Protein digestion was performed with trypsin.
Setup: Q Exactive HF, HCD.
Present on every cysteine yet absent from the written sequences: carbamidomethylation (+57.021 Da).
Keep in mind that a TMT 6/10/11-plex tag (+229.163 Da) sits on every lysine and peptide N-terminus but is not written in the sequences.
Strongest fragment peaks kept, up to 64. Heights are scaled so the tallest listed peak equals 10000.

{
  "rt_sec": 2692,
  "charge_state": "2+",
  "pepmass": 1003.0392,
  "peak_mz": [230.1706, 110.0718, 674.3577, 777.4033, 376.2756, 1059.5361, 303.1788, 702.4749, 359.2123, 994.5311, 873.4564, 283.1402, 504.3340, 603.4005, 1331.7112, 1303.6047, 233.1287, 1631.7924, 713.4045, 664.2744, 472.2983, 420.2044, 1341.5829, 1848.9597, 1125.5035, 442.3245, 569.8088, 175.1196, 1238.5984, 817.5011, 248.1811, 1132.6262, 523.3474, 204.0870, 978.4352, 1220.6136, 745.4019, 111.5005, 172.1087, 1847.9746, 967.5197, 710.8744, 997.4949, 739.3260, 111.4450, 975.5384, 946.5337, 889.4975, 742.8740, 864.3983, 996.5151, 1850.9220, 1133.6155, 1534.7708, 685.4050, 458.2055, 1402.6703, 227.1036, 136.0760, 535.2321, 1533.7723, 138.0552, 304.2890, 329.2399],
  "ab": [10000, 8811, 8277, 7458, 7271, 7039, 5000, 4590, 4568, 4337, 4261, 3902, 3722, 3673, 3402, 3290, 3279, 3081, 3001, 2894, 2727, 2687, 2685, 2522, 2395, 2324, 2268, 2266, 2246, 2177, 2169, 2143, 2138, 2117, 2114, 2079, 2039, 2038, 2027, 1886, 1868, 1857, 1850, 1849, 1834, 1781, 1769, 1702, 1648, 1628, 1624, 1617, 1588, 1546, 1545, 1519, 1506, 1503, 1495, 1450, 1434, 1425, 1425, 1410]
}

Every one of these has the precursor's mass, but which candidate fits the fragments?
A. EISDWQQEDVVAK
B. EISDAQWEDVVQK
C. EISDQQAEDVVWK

(B)

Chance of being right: 99%
Peak labels: 376.28 y_1, 504.33 y_2, 603.40 y_3, 702.47 y_4, 817.50 y_5, 946.53 y_6, 1132.63 y_7, 1331.71 y_9, 1533.77 y_11, 359.21 b_1, 472.30 b_2, 674.36 b_4, 745.40 b_5, 873.46 b_6, 1059.54 b_7, 1303.60 b_9, 1402.67 b_10, 994.53 precursor-NH3^2, 230.17 cleaved tag, 1534.77 y_11+i